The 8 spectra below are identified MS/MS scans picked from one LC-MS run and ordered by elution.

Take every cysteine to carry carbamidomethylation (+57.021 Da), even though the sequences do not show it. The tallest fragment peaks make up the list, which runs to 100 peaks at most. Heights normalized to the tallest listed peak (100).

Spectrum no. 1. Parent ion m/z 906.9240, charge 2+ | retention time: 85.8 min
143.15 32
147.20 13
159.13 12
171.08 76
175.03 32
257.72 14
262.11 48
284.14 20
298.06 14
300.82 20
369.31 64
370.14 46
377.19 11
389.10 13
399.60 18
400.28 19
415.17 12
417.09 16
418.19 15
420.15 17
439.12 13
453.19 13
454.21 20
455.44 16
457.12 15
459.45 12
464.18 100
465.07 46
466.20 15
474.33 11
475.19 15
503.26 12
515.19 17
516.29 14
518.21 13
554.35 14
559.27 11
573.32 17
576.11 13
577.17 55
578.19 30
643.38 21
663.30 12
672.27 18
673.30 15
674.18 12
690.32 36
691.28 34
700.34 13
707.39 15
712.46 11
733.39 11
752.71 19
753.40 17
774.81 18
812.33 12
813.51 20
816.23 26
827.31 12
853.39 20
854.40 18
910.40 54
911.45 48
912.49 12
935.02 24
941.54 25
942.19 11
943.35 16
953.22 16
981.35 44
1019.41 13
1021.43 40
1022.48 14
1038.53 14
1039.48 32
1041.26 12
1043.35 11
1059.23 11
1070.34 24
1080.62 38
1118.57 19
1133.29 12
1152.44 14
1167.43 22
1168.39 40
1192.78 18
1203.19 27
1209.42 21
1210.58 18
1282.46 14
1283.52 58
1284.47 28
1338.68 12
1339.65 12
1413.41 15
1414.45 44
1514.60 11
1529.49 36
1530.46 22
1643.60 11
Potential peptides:
1) GLLDMDEQGYIISDDK with an M+1 precursor | very high
Fragment ions:
a2+ 143.15
y1+ 147.20
b2+ 171.08
y2+ 262.11
b3+ 284.14
y3+ 377.19
y4+ 464.18
y5-H2O+ 559.27
y5+ 577.17
y6+ 690.32
y12++ 707.39
y7+ 853.39
y8+ 910.40
y9-NH3+ 1021.43
y9-NH3+ 13C 1022.48
y9+ 1038.53
y10+ 1167.43
y11+ 1282.46

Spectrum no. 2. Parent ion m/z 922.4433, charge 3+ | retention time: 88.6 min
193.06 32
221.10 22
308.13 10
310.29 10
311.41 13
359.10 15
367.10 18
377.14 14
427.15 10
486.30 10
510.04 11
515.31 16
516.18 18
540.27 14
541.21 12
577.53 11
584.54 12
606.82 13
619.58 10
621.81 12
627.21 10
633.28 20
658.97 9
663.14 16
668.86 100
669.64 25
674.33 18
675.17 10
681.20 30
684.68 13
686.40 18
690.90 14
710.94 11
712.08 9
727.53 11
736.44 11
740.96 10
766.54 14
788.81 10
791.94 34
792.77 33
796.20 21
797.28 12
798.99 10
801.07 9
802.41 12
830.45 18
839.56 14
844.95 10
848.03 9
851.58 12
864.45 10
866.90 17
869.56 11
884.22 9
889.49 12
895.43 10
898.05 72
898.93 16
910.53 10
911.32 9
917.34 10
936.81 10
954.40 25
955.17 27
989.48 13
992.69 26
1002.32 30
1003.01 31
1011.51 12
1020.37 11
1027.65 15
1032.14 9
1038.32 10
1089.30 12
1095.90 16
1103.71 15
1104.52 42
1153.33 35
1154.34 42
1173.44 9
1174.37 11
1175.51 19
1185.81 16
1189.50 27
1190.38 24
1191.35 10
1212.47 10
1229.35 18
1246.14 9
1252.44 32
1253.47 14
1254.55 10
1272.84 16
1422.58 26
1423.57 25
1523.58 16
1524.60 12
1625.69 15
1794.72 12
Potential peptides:
1) GYSSYGNQIGLTTGLVDEIYHEGYK with an M+1 precursor | high
2) GYSSYGN(+0.98)QIGLTTGLVDEIYHEGYK | very low
Deamidation and a 13C precursor both add about 1 Da.
Fragment ions (best match):
a2+ 193.06
b2+ 221.10
b3+ or b6++ 308.13
y3+ 367.10
y5+ 633.28
y20+++ 736.44
y6+ 796.20
y6+ 13C 797.28
y15++ 869.56
y16++ 898.05
y17++ 954.40
y8-H2O+ 1020.37
y8+ 1038.32
y20++ 1104.52
y9+ 1153.33
y21++ 1185.81
y22++ 1229.35
y10+ 1252.44
y10+ 13C 1253.47
y23++ 1272.84
y12+ 1422.58
y12+ 13C 1423.57
y13+ 1523.58
y13+ 13C 1524.60
y16+ 1794.72

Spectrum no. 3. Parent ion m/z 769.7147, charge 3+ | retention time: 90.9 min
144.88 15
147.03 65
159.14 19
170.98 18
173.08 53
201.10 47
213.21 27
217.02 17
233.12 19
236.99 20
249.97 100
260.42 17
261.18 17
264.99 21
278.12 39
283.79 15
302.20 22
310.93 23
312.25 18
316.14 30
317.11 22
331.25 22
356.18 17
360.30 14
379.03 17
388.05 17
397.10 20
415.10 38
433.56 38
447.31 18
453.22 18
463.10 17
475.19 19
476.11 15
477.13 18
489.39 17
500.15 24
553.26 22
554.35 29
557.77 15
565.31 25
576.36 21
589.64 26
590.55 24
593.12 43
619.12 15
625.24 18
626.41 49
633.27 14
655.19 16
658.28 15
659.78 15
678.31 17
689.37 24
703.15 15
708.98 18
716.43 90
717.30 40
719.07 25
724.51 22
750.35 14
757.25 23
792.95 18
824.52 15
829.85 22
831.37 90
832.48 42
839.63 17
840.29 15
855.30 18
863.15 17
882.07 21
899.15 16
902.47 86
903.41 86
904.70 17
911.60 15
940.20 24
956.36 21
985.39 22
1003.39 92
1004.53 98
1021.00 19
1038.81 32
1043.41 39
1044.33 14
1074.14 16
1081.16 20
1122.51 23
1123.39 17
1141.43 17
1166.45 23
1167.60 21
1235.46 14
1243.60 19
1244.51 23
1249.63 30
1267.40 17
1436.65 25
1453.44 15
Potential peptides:
1) NYTDVLFGETYTADGNTIAIK with an M+1 precursor | very high
Fragment ions:
y1+ 147.03
a2+ 249.97
b2+ 278.12
y3+ 331.25
b3+ 379.03
b4-NH3+ 477.13
b5+ 593.12
y7+ 716.43
y7+ 13C 717.30
b15++ 824.52
y8+ 831.37
y8+ 13C 832.48
y9+ 902.47
y10+ 1003.39
y11+ 1166.45
y11+ 13C 1167.60
y12+ 1267.40

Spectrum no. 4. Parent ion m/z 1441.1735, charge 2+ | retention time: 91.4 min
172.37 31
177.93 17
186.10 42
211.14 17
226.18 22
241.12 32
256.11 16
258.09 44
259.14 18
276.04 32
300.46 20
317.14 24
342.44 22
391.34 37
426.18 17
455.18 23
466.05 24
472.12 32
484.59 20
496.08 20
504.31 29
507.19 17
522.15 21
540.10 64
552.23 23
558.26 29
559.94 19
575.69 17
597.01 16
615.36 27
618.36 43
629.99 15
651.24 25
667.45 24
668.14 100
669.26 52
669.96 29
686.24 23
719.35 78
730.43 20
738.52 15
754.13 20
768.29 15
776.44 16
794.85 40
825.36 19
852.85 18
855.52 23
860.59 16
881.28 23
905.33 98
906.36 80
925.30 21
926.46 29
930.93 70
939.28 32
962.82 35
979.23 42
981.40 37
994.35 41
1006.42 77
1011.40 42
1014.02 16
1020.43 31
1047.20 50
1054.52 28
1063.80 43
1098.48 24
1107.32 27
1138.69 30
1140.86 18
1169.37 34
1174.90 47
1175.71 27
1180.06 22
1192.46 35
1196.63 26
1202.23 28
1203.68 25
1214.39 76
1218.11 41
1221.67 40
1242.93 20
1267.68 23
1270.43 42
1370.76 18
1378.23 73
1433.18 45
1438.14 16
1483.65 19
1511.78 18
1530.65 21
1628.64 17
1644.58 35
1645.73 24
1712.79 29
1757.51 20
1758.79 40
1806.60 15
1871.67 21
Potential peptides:
1) NGQEEGAPVELIN(+0.98)GTTTYTWTNLDEK | high
Fragment ions:
y2+ 276.04
y3+ 391.34
y4+ 504.31
b5-H2O+ 540.10
b5+ 558.26
y5+ 618.36
b7-H2O+ 668.14
b7-H2O+ 13C 669.26
b7+ 686.24
y6+ 719.35
y7+ 905.33
b10-NH3+ 994.35
y8+ 1006.42
b10+ 1011.40
y19++ 1098.48
y9+ 1169.37
y10+ 1270.43
y14+ 1644.58
y14+ 13C 1645.73
b17+ 1712.79

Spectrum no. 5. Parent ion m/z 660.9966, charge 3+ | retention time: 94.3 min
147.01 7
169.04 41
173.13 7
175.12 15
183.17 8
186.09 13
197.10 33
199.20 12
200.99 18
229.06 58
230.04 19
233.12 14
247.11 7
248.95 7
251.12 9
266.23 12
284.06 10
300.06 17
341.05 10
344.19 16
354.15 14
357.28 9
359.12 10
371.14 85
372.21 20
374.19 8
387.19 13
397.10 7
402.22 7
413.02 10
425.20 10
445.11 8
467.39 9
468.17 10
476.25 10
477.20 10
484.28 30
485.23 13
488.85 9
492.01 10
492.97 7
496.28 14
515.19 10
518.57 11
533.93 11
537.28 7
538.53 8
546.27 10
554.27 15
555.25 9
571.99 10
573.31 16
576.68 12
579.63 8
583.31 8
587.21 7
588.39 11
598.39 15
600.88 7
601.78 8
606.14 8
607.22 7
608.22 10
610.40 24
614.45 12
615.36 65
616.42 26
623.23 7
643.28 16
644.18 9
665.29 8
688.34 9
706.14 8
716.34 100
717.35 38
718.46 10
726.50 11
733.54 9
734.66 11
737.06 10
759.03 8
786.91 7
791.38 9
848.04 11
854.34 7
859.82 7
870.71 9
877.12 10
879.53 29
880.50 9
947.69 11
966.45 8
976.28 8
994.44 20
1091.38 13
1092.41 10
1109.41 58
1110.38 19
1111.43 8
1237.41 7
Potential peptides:
1) LDAPVFTQDN(+0.98)YTMLPVR | high
Fragment ions:
y1+ 175.12
y3++ 186.09
a2+ 200.99
b2+ 229.06
b3+ 300.06
y3-NH3+ 354.15
y3+ 371.14
y3+ 13C 372.21
b4+ 397.10
y4+ 484.28
b5+ 496.28
y5+ 615.36
y5+ 13C 616.42
b6+ 643.28
b6+ 13C 644.18
y6+ 716.34
y6+ 13C 717.35
y15++ 877.12
y7+ 879.53
y7+ 13C 880.50
y8+ 994.44
y9+ 1109.41
y9+ 13C 1110.38
y10+ 1237.41

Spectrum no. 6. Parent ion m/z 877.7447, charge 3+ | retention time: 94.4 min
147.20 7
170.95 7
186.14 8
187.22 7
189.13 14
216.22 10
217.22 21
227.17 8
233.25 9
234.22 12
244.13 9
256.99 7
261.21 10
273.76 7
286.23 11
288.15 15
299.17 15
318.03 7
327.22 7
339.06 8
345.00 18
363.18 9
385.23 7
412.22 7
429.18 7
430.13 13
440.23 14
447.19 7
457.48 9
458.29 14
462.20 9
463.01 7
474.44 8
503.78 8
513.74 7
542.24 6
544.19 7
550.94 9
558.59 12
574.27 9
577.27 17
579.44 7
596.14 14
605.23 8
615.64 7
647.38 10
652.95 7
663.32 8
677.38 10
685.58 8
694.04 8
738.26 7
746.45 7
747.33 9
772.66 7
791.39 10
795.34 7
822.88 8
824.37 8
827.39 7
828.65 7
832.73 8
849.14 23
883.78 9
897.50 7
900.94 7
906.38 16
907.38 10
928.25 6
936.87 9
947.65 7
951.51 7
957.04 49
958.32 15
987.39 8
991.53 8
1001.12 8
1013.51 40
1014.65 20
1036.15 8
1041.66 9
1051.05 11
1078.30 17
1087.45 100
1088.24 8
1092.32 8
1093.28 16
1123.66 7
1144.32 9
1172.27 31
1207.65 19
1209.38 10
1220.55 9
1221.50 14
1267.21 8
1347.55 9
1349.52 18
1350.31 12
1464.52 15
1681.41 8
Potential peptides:
1) TDAGLFLTDTMDEKWDLTDVESK with an M+1 precursor | very high
Fragment ions:
y1+ 147.20
a2+ 189.13
b2+ or y2-NH3+ 217.22
y2+ 234.22
b3+ 288.15
b4-H2O+ 327.22
b4+ 345.00
y3+ 363.18
a5+ 430.13
b5-H2O+ 440.23
b5+ 458.29
y4+ 462.20
y5+ 577.27
b6+ 605.23
y7+ 791.39
y14++ 849.14
y15-H2O++ 897.50
y8+ or y15++ 906.38
y16++ 957.04
y17++ 1013.51
y18++ 1087.45
y9+ 1092.32
y20++ 1172.27
y21++ 1207.65
y10+ 1220.55
y11+ 1349.52
y12+ 1464.52

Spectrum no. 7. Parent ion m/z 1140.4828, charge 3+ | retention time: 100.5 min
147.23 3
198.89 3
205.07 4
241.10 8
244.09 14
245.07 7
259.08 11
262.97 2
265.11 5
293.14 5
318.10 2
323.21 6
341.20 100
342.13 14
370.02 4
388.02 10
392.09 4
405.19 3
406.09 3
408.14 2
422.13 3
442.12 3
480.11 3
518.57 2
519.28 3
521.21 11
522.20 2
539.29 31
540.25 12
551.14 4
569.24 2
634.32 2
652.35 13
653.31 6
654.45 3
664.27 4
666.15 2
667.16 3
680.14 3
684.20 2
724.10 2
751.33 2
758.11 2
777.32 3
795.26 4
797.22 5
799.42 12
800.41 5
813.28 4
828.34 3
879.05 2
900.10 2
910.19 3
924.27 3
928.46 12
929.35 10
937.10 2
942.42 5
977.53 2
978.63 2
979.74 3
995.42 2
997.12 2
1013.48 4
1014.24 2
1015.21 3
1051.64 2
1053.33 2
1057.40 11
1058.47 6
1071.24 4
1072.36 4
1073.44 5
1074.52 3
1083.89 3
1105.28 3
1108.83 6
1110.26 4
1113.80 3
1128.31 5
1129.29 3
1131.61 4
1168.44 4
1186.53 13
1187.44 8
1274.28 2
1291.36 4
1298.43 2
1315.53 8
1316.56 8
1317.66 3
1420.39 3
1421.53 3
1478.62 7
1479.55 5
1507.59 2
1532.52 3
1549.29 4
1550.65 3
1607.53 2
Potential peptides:
1) GFISGGYDSEDYEEFDEYEEEEFLPTPPK with an M+1 precursor | very high
Fragment ions:
b2+ 205.07
y2+ 244.09
b3+ 318.10
y3+ 341.20
b4+ 405.19
y4+ 442.12
b6+ 519.28
y5-H2O+ 521.21
y5+ 539.29
y5+ 13C 540.25
y6-H2O+ 634.32
y6+ 652.35
y6+ 13C 653.31
b7-H2O+ 664.27
b8+ 797.22
y7+ 799.42
y7+ 13C 800.41
y8+ 928.46
b10+ 1013.48
y9+ 1057.40
y9+ 13C 1058.47
b11+ 1128.31
b11+ 13C 1129.29
y10+ 1186.53
y10+ 13C 1187.44
b12+ 1291.36
y11+ 1315.53
y11+ 13C 1316.56
y12+ 1478.62
y12+ 13C 1479.55
y25++ 1507.59

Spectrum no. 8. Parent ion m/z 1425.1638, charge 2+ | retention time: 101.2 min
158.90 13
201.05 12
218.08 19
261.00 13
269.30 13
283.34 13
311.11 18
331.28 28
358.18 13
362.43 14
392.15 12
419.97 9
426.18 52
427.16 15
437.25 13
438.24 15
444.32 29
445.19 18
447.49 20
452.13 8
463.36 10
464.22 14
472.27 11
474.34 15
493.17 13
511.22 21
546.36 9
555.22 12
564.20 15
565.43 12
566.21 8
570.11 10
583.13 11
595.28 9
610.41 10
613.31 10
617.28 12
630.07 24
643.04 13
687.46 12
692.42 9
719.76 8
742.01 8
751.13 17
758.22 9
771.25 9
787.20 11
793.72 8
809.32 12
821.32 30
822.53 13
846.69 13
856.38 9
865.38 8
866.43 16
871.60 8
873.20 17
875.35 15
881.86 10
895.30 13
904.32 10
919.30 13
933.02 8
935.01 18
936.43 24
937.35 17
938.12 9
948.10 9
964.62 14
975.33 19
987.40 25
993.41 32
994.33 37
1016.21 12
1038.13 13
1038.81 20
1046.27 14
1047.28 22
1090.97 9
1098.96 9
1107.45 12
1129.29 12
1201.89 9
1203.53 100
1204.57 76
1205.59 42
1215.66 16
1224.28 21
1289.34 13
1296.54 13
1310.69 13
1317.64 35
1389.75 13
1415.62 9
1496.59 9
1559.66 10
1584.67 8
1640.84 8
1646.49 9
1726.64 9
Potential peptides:
1) FYDIACEFQDGNANPIGDETFIIAK with an M+1 precursor | very high
Fragment ions:
y2-NH3+ 201.05
y2+ 218.08
b2+ 311.11
y3+ 331.28
b3+ 426.18
b3+ 13C 427.16
y4+ 444.32
a4+ 511.22
b5+ 610.41
y6+ 692.42
y7+ 821.32
y8+ 936.43
y8+ 13C 937.35
y9+ 993.41
b8+ 1046.27
y11+ 1203.53
y11+ 13C 1204.57
b10+ 1289.34
y12+ 1317.64
prec-H2O++ 1415.62
y15+ 1559.66

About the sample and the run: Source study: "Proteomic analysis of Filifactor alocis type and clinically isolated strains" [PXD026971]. In terms of species, the sample is from Filifactor alocis. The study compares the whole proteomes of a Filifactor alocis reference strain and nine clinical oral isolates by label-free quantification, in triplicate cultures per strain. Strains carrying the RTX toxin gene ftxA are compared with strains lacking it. Plate-grown cells (FAA, anaerobic, 3 days) suspended in PBS, digested with PreOmics iST kit; nano-LC C18 (EASY-Spray) 110 min gradient, Orbitrap Fusion DDA, HCD ion trap MS/MS; pooled reference sample for Progenesis label-free quantification. Experimental condition: material: cells; medium: fastidious anaerobe agar; time: 3 days; extract: tryptic digest (PreOmics iST). Proteins were subjected to digestion with trypsin. Instrument: Orbitrap Fusion (fragmentation by HCD). Expect fragment mass errors of up to 0.5 m/z.